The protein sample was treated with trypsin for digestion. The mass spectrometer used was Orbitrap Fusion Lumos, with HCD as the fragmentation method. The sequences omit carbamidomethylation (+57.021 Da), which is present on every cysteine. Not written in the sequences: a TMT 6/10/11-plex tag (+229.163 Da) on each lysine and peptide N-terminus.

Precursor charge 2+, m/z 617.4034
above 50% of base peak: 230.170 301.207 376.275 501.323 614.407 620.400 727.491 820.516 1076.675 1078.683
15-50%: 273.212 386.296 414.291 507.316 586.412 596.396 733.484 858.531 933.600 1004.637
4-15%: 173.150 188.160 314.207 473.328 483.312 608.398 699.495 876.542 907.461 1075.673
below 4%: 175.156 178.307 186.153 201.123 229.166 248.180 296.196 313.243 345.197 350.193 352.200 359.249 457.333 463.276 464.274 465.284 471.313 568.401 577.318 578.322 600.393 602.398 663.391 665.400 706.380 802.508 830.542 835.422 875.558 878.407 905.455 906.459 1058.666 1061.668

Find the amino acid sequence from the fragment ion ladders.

Precursor m/z 617.4034 at 2+ works out to 1232.792 Da neutral mass.

y ions in order from the C-terminus, measured from water plus a proton (19.018):
y1 376.275: +357.257 = K(+229.16)
y2 507.316: +131.041 = M
y3 620.400: +113.084 = L/I
y4 733.484: +113.084 = L/I
y5 820.516: +87.032 = S
y6 933.600: +113.084 = L/I
Subtracting the last y ion from MH+: 300.20 = A with the terminal +229.16

b ladder as read from the N-terminus, with a proton (1.007) as the base:
b1 301.207: +300.200 = A with the terminal +229.16
b2 414.291: +113.084 = L/I
b3 501.323: +87.032 = S
b4 614.407: +113.084 = L/I
b5 727.491: +113.084 = L/I
b6 858.531: +131.040 = M
Taking water and the last b ion from MH+ leaves 357.26 = K(+229.16)

matched_peptide = AISILMK; calculated_mass = 1232.793 Da. The steps do not tell L from I, so the letters chosen there are not shown by the ladders.

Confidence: near certain
Fragment matches:
376.275  y1
507.316  y2
620.400  y3
733.484  y4
820.516  y5
933.600  y6
301.207  b1
414.291  b2
501.323  b3
614.407  b4
727.491  b5
858.531  b6
359.249  y1-NH3
802.508  y5-H2O
483.312  b3-H2O
596.396  b4-H2O
273.212  a1
386.296  a2
473.328  a3
586.412  a4
699.495  a5
830.542  a6
608.398  precursor-H2O^2
201.123  int(IS)
296.196  int(ISI-H2O)
314.207  int(ISI)
230.170  cleaved tag